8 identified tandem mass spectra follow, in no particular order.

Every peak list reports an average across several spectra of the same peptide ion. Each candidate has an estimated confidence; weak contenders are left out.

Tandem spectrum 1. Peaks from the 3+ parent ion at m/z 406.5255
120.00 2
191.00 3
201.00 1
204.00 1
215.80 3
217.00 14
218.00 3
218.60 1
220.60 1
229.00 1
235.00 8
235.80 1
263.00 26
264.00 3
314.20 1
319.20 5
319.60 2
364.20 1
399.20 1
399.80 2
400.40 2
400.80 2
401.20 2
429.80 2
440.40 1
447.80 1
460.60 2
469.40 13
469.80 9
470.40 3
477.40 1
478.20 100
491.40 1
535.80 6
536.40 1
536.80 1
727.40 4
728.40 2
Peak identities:
y9²⁺ 478.20
b2 263.00
y9-H2O²⁺ 469.40
a2 235.00
y10²⁺ 535.80
y9³⁺ 319.20
y7 727.40
prec-H2O³⁺ 400.80
y7 isotope 728.40
Putative peptide: FDPMTGEVHGK, 99%
Modified residues: none; Chemical formula: C53H80N14O17S; Monoisotopic mass: 1216.5547 Da; Share of listed intensity explained: 71%

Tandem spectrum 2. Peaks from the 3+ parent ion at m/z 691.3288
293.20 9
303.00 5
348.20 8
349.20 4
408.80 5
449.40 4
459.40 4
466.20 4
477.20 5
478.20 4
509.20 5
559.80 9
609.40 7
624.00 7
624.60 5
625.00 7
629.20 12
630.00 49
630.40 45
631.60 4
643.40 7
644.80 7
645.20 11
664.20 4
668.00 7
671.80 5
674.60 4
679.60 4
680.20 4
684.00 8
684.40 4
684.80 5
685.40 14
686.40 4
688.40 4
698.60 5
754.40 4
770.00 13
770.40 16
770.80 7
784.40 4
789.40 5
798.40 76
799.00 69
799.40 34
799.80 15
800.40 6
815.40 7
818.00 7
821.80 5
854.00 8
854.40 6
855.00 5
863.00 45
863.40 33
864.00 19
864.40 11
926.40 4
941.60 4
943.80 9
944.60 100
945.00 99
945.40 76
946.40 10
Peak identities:
y17²⁺ 944.60
y15²⁺ 798.40
y16²⁺ 863.00
y17³⁺ 630.40
prec-H2O³⁺ 685.40
y14²⁺ 770.00
b12²⁺ 629.20
y12²⁺ 645.20
y10²⁺ 559.80
b3 348.20
y7 815.40
y11²⁺ 609.40
y9²⁺ 509.20
b4 477.20
y13²⁺ 688.40
b7 784.40
Putative peptide: ALYEGYSAVTSDGAHDFLR, 99%
Modified residues: none; Chemical formula: C92H134N24O31; Monoisotopic mass: 2070.9647 Da; Share of listed intensity explained: 37%

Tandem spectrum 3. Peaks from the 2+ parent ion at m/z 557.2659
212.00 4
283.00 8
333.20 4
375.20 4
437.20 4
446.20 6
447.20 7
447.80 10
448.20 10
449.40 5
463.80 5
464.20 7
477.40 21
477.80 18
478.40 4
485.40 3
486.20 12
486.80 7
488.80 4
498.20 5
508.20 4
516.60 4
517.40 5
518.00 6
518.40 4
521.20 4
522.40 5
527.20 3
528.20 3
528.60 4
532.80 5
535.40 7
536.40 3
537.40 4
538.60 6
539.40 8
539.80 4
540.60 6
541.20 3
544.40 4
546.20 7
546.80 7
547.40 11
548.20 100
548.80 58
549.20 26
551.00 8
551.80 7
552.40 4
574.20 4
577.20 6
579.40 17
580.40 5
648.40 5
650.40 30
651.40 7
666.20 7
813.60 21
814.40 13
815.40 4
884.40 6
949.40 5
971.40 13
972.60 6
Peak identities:
prec-H2O²⁺ 548.20
y6 650.40
y9-H2O²⁺ 477.40
y7 813.60
y5 579.40
y7 isotope 814.40
y9 971.40
y9²⁺ 486.20
y4 448.20
b4-H2O 283.00
y6 isotope 651.40
b5 464.20
b6 535.40
b7 666.20
y9 isotope 972.60
b5-H2O 446.20
y8 884.40
y5 isotope 580.40
b6-H2O 517.40
b7-H2O 648.40
b10-H2O 949.40
y3 333.20
b6 isotope 536.40
Putative peptide: AASAYAMDSVK, 99%
Modified residues: none; Chemical formula: C47H76N12O17S; Monoisotopic mass: 1112.5172 Da; Share of listed intensity explained: 51%

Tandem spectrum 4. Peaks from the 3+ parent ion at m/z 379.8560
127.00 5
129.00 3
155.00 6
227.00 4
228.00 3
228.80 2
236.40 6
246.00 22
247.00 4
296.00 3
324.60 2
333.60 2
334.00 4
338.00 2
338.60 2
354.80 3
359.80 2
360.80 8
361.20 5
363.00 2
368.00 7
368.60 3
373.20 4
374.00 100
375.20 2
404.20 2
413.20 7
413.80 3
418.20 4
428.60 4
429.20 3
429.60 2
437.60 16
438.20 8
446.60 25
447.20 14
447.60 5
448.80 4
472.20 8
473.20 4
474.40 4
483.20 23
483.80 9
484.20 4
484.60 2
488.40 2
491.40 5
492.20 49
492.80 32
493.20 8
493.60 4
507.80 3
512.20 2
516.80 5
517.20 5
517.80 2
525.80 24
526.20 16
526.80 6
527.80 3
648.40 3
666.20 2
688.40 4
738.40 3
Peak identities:
prec-H2O³⁺ 374.00
y9²⁺ 492.20
b9²⁺ 446.60
y9-H2O²⁺ 483.20
y2 246.00
b9-H2O²⁺ 437.60
y4 472.20
b2 155.00
a2 127.00
y6 688.40
b7 666.20
Putative peptide: GPSAHSEPEVK, 99%
Modified residues: none; Chemical formula: C48H76N14O18; Monoisotopic mass: 1136.5462 Da; Share of listed intensity explained: 49%

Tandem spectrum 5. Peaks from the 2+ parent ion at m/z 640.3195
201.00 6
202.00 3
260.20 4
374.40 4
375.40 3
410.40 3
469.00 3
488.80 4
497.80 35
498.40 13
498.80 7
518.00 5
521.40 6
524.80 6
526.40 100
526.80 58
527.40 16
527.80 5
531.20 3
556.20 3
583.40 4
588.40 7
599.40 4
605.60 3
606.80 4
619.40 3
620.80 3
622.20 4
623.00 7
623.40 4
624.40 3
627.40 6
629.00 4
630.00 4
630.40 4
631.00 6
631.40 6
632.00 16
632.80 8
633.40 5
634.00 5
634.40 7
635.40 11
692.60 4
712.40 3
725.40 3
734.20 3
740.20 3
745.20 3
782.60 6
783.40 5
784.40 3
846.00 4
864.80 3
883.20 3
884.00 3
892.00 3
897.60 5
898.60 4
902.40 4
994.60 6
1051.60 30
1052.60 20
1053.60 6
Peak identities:
y9²⁺ 526.40
y8²⁺ 497.80
y9 1051.60
y9 isotope 1052.60
b5 498.40
y5 635.40
y8 994.60
b6-H2O 627.40
y4 521.40
y6 782.60
y7 897.60
y3 374.40
y7 isotope 898.60
y2 260.20
Putative peptide: DIGPDFNFNLK, 99%
Modified residues: none; Chemical formula: C59H86N14O18; Monoisotopic mass: 1278.6245 Da; Share of listed intensity explained: 47%

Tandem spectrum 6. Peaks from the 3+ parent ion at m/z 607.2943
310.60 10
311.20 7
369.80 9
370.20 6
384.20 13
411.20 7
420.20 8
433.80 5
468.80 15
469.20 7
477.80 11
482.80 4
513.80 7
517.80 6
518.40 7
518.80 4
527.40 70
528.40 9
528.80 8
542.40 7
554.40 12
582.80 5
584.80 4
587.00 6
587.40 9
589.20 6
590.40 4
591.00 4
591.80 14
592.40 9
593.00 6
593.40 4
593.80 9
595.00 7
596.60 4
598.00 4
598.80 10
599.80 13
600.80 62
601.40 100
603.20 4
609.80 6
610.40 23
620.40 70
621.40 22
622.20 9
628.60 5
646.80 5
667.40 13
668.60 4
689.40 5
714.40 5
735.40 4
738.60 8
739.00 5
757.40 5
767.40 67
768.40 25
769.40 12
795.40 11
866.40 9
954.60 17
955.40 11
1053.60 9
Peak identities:
b10²⁺ 527.40
y5 620.40
y6 767.40
b11²⁺ 600.80
y6 isotope 768.40
y5 isotope 621.40
b9 954.60
b9-H2O²⁺ 468.80
y6²⁺ 384.20
b6 667.40
b5 554.40
b9²⁺ 477.80
b9 isotope 955.40
y5²⁺ 310.60
b10 1053.60
y7 866.40
b7²⁺ 369.80
b8²⁺ 420.20
b7 738.60
b14²⁺ 757.40
b6 isotope 668.60
Putative peptide: HGYPVIATDVFPESC[+57.0215]K, 99%
Modified residues: carbamidomethylation on C15; Chemical formula: C82H122N20O25S; Monoisotopic mass: 1818.8611 Da; Share of listed intensity explained: 54%

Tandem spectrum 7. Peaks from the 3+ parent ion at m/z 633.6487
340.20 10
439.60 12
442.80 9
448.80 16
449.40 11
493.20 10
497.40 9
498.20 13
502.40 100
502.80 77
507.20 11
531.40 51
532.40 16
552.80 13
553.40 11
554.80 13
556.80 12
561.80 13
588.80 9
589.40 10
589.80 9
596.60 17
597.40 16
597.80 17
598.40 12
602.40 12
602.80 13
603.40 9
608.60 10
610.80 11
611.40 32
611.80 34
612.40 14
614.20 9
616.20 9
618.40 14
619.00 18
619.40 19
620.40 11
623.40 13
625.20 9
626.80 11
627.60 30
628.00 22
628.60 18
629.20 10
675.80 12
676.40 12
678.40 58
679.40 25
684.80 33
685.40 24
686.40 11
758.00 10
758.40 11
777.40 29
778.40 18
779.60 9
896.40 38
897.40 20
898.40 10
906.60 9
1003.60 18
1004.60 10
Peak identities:
y9²⁺ 502.40
y6 678.40
y5 531.40
b8 896.40
b11²⁺ 611.80
b12²⁺ 684.80
prec-H2O³⁺ 627.60
y7 or b7-H2O 777.40
y6 isotope 679.40
b8 isotope 897.40
y9 1003.60
y5 isotope 532.40
b8²⁺ 448.80
y10²⁺ or b10-H2O²⁺ 552.80
b5 498.20
b10²⁺ 561.80
y13²⁺ 758.00
y9 isotope 1004.60
y8 906.60
b9²⁺ 497.40
Putative peptide: GDVLLHC[+57.0215]TPEVFPESAK, 99%
Modified residues: carbamidomethylation on C7; Chemical formula: C84H131N21O27S; Monoisotopic mass: 1897.9244 Da; Share of listed intensity explained: 46%

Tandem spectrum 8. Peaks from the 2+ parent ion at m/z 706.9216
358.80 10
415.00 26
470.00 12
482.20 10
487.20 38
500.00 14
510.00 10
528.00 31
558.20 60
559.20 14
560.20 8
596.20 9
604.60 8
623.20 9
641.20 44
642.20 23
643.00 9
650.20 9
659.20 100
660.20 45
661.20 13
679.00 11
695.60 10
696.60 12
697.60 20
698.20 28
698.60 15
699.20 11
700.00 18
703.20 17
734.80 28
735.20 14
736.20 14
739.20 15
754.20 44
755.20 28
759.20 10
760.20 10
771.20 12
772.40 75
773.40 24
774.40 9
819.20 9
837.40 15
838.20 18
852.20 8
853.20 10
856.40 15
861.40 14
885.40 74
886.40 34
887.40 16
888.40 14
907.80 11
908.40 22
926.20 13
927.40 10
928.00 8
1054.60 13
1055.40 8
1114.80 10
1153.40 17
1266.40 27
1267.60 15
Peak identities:
y6 659.20
y7 772.40
y8 885.40
y5 558.20
y6 isotope 660.20
b6 641.20
b7 754.20
y4 487.20
y8 isotope 886.40
b5 528.00
b7 isotope 755.20
b4 415.00
y7 isotope 773.40
b9-H2O 908.40
prec-H2O²⁺ 697.60
b11 1153.40
b8-H2O 837.40
y5 isotope 559.20
b7-H2O 736.20
b5-H2O 510.00
b6-H2O 623.20
y12²⁺ 650.20
Putative peptide: IGEDILITAQVLK, 99%
Modified residues: none; Chemical formula: C64H113N15O20; Monoisotopic mass: 1411.8286 Da; Share of listed intensity explained: 58%

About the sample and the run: Organism(s): Danio rerio. Which fragmentation method? CID. Fragment masses are of low resolution, good to about 0.5 m/z.